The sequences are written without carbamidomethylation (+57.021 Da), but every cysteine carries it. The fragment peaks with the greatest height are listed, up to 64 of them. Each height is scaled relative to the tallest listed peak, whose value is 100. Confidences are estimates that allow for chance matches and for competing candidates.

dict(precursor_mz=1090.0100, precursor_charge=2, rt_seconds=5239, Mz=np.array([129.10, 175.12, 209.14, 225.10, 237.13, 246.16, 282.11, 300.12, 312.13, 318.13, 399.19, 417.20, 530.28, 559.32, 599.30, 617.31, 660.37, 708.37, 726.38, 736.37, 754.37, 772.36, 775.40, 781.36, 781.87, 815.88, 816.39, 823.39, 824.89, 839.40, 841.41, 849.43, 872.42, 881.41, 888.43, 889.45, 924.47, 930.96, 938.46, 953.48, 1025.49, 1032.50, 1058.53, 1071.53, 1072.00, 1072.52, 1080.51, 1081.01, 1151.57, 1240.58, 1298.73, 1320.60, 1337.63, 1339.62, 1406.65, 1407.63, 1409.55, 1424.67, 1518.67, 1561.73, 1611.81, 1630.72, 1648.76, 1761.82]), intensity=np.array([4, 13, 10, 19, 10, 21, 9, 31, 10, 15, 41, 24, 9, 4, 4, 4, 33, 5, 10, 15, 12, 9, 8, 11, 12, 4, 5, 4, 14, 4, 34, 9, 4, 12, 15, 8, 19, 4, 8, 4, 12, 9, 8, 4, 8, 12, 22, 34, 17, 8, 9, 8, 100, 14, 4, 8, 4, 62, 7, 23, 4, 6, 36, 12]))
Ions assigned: 175.12 y1, 225.10 int. SH, 246.16 y2, 300.12 b3-H2O, 312.13 int. SHS, 318.13 b3, 399.19 b4-H2O, 417.20 b4, 530.28 b5, 559.32 y5, 599.30 b6-H2O, 617.31 b6, 660.37 y6, 726.38 a7, 736.37 b7-H2O, 754.37 b7, 772.36 y14-H2O^2, 775.40 y7, 781.36 y14^2, 781.87 y14^2+i, 815.88 y15-H2O^2, 823.39 b8-H2O, 824.89 y15^2, 841.41 b8, 872.42 y16-H2O^2, 881.41 y16^2, 930.96 y17^2, 938.46 b9, 1025.49 y9, 1080.51 p-H2O^2, 1081.01 p-NH3^2, 1240.58 b12, 1320.60 y12-NH3, 1337.63 y12, 1406.65 y13-H2O, 1407.63 y13-NH3, 1424.67 y13, 1518.67 b14, 1561.73 y14, 1648.76 y15, 1761.82 y16
Peptide matches:
1. DTTVISHSPNTSYDTALEAR via the M+1 peak - very likely
Modifications: none
Formula: C91H144N26O36
Calculated monoisotopic mass: 2177.0237 Da
Matched intensity: 79%
Organism: Homo sapiens
Measured neutral mass: 2178.005 Da (M+1 peak)
Order not fixed by the main ion series: D1-T3, N10-T11, A16-E18

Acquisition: Derived from Homo sapiens. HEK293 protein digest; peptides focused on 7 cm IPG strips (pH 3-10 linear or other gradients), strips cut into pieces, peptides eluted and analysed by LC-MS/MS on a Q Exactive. Conditions of this sample: run type: fraction series; strain: HEK293; material: cells; dose: 250 µg peptide; fraction: 03. Enzyme: trypsin. The experiment used HCD for fragmentation.